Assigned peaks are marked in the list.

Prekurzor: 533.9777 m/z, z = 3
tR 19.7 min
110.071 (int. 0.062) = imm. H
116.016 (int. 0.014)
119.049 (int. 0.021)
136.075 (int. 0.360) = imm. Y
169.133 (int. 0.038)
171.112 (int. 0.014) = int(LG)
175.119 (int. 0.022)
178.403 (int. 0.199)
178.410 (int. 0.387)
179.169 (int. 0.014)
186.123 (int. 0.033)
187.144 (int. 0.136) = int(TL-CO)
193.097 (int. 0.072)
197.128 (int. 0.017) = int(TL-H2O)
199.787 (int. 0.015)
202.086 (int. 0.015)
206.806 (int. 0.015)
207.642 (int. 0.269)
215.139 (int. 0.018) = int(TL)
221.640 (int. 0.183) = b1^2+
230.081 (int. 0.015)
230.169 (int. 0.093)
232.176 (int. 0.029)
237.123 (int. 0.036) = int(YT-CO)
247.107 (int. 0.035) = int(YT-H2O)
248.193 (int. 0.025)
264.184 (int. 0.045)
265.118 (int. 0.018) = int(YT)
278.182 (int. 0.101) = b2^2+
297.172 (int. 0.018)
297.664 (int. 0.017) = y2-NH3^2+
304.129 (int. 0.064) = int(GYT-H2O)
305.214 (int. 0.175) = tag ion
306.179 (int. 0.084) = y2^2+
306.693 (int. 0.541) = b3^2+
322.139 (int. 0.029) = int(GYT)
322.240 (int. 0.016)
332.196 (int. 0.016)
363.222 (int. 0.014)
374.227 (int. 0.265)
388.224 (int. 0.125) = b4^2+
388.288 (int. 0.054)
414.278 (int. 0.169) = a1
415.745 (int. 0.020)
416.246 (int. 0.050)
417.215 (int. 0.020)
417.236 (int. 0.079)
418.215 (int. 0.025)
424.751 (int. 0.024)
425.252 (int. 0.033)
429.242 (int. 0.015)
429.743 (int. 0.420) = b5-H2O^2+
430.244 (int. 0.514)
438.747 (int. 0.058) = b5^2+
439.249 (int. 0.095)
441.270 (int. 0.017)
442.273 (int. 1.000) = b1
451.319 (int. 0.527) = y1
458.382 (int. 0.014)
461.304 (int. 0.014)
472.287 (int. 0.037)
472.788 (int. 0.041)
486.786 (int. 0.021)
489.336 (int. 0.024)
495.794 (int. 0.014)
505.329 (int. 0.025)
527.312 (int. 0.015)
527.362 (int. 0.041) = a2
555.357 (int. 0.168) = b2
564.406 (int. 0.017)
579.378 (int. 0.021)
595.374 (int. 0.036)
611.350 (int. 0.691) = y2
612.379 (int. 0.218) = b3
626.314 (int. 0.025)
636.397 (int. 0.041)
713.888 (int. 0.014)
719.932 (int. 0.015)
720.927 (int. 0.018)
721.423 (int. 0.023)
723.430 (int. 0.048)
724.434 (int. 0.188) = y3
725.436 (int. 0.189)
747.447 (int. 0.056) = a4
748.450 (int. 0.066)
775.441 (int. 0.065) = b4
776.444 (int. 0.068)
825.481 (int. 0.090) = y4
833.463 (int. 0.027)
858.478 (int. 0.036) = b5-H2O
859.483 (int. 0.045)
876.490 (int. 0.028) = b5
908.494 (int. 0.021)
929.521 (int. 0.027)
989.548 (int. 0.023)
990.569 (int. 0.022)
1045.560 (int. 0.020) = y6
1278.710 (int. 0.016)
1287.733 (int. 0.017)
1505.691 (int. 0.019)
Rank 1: (+304.21)-HLGYTLC(+57.02)K(+304.21) [very strong, 99%]
Modifications: a TMTpro tag on the N-terminus, carbamidomethylation on C7 and a TMTpro tag on K8
Theoretical neutral mass: 1598.9100 Da
Error: +0.8 ppm
Cleavages seen: 7 of 7
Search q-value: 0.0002
Protein match: E3 ubiquitin-protein ligase HUWE1 (HUWE1, Q7Z6Z7)
Protein positions: 3629-3636
Taxon: Homo sapiens
Order taken from the database: none

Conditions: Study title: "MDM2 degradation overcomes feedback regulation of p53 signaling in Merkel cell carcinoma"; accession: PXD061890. The sample originates from Homo sapiens. Digest: trypsin. The instrument was Orbitrap Fusion Lumos, and the fragmentation method was HCD.